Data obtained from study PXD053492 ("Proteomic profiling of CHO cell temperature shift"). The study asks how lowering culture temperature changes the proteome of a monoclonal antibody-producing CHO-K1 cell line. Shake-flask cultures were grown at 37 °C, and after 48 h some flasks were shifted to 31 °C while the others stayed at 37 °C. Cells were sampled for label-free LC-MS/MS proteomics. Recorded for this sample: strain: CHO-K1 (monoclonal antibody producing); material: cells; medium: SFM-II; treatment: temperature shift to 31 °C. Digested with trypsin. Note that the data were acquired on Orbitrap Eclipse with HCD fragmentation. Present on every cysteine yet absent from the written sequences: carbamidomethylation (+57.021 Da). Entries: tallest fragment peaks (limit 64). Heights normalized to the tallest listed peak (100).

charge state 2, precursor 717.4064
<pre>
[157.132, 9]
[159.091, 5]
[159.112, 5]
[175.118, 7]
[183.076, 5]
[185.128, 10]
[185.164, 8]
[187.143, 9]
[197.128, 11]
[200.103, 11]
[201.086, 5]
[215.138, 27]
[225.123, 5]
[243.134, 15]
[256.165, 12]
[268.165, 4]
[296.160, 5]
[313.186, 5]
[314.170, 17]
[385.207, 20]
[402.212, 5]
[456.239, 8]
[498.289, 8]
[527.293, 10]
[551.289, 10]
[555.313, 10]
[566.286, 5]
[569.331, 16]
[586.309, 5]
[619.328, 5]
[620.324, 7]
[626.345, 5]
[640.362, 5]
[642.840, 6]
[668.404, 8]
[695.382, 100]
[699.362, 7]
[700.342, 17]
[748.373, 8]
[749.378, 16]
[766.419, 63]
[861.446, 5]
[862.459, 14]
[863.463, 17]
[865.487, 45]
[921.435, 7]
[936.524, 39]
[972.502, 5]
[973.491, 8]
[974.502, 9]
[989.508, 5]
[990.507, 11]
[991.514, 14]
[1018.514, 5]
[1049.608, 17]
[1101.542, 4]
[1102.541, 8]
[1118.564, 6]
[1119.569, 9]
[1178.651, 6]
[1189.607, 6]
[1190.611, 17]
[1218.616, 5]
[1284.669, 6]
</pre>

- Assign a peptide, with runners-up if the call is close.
  ALAELAVAPAPAPSR, 0.99

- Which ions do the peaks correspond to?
  175.118: y1, 527.293: y5, 695.382: y7, 766.419: y8, 865.487: y9, 936.524: y10, 1049.608: y11, 1178.651: y12, 185.128: b2, 256.165: b3, 385.207: b4, 498.289: b5, 569.331: b6, 157.132: a2, 183.076: AE-H2O internal, 201.086: AE internal, 215.138: EL-CO internal, 225.123: EL-H2O internal, 243.134: EL internal, 268.165: VAP internal, 296.160: LAE-H2O internal, 314.170: LAE internal

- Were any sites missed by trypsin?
  None were missed.

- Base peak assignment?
  What appears at m/z 695.382 is y7, namely the last 7 residues (PAPAPSR), charge 1+.

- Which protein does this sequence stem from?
  Protein HGH1 homolog (Hgh1, A0A3L7I2W2), residues 72 to 86 (other genes whose proteins hold it: 1).

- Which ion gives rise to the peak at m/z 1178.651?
  Peak m/z 1178.651 -> y12: the last 12 residues (ELAVAPAPAPSR), charge 1+.